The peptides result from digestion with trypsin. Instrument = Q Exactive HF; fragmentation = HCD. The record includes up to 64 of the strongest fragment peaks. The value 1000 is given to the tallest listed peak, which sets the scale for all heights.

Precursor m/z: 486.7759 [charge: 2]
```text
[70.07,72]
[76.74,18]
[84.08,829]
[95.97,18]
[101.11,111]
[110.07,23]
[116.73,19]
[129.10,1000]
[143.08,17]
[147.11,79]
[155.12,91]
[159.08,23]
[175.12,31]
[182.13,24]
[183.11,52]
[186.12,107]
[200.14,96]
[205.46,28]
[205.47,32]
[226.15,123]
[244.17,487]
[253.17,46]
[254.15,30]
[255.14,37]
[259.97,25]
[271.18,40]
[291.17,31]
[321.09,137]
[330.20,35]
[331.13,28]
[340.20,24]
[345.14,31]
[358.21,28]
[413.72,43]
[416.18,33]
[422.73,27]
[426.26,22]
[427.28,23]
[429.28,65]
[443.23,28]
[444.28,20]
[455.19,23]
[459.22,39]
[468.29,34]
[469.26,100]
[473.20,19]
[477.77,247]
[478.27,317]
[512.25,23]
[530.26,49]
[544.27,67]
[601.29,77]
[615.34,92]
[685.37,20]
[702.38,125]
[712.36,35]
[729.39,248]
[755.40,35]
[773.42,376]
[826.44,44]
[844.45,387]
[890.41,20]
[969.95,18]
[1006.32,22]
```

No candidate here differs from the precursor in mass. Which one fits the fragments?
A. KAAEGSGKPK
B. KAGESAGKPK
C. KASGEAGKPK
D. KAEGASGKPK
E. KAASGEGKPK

Candidate E.

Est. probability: 99%
Annotated peaks: 70.07 -> immonium P, 84.08 -> immonium K-NH3, 101.11 -> a1, 129.10 -> y1-H2O, 143.08 -> int AA, 147.11 -> y1, 159.08 -> int AS, 182.13 -> b2-H2O, 183.11 -> b2-NH3, 186.12 -> int GK, 200.14 -> b2, 226.15 -> y2-H2O, 244.17 -> y2, 253.17 -> b3-H2O, 254.15 -> b3-NH3, 271.18 -> b3, 331.13 -> int SGEG, 340.20 -> b4-H2O, 345.14 -> int ASGE, 358.21 -> b4, 413.72 -> b9^2+, 422.73 -> y9^2+, 429.28 -> y4, 477.77 -> p-H2O^2+, 478.27 -> p-NH3^2+, 544.27 -> b6, 601.29 -> b7, 615.34 -> y6, 702.38 -> y7, 712.36 -> b8-NH3, 729.39 -> b8, 755.40 -> y8-H2O, 773.42 -> y8, 826.44 -> b9, 844.45 -> y9